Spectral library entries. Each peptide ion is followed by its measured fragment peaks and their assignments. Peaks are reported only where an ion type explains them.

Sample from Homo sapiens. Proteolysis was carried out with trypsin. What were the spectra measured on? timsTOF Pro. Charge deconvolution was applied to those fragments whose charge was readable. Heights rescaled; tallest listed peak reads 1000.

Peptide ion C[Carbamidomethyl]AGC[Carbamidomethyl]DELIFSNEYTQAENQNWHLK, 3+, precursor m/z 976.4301
564.154  16 <b5>
697.378  10 <y5>
806.281  39 <b7>
919.367  44 <b8>
939.483  21 <y7>
1068.523  10 <y8>
1368.668  15 <y11>
1396.561  13 <b12>
1861.849  46 <y15>
2008.919  101 <y16>
2122.008  52 <y17>
2235.093  36 <y18>
2364.141  18 <y19>
2479.170  38 <y20>
2639.198  19 <y21>
2696.221  71 <y22>
2927.286  1000 <p>
Estimated confidence: confident, 99%